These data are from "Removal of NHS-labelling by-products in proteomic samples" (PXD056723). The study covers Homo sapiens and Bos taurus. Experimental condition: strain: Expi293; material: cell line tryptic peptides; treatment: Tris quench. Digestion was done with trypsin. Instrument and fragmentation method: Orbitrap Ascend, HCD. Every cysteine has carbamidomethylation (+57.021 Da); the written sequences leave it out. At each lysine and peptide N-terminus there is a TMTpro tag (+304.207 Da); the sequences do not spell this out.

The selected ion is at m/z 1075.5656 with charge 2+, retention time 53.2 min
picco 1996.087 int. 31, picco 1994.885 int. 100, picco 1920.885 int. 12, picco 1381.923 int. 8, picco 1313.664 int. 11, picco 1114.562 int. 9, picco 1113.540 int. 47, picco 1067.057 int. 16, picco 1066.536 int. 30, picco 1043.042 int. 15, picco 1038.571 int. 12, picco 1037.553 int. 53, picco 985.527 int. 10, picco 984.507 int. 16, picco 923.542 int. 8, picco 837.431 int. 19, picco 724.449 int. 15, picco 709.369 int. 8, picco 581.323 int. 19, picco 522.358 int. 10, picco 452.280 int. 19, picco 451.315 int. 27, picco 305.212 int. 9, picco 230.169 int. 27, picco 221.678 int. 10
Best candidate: FEAGQFEPSETTAK
Match confidence: 0.90
Not ruled out: none in contention
Precursor mass error: -1.0 ppm
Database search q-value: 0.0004
From protein: Cytochrome c oxidase assembly factor 6 homolog (COA6, Q5JTJ3)
Species: Homo sapiens
Order not shown by the fragments: A3-G4, P8-E10
Annotation: 451.315 y1; 522.358 y2; 724.449 y4; 1313.664 y9; 452.280 b1; 581.323 b2; 709.369 b4; 837.431 b5; 984.507 b6; 1113.540 b7; 1066.536 parent-H2O²⁺; 1067.057 parent-NH3²⁺; 305.212 tag ion